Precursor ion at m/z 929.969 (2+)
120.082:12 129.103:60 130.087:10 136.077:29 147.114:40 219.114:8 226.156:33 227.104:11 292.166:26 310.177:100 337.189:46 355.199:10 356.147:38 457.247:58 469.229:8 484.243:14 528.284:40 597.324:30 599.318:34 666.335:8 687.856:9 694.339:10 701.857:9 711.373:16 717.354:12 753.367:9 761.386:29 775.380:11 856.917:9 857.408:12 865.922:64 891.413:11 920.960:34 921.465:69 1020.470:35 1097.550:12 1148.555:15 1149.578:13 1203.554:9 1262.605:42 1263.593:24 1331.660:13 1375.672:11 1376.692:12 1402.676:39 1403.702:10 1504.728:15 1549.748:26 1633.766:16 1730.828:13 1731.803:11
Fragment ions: 310.177 y(2); 921.465 precursor-17^2; 865.922 y(14)^2; 129.103 y(1)-18; 457.247 y(3); 337.189 b(3)-18; 1262.605 y(10); 528.284 y(4); 147.114 y(1); 1402.676 b(12); 356.147 internal PEE; 1020.470 y(8); 920.960 precursor-18^2; 599.318 y(5); 226.156 b(2); 597.324 b(5); 136.077 immonium Y; 292.166 y(2)-18; 1549.748 b(13); 711.373 b(6); 1633.766 y(13); 1148.555 y(9); 1504.728 y(12); 484.243 b(4); 1730.828 y(14); 1331.660 b(11); 1097.550 b(9); 857.408 y(14)-17^2; 120.082 immonium F; 775.380 b(13)^2; 227.104 internal PE; 1375.672 y(11); 891.413 y(7); 130.087 y(1)-17; 694.339 b(6)-17; 355.199 b(3); 856.917 b(14)^2; 701.857 b(12)^2; 666.335 b(11)^2; 219.114 internal AF; 469.229 internal PEEI
Sequence: KPEEINKEEYAAFYK - 0.99
Modified residues: none; Theoretical neutral mass: 1857.9149 Da; Bond coverage: 14 of 14

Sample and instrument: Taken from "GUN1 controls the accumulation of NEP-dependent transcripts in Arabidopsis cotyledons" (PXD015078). The material is from Arabidopsis thaliana. Sample conditions: strain: Col-0; genotype: wild type; material: seedlings (cotyledons); treatment: none (no lincomycin); time: 6 days after sowing; extract: soluble protein fraction. The proteins were cleaved with trypsin. The instrument used was Q Exactive.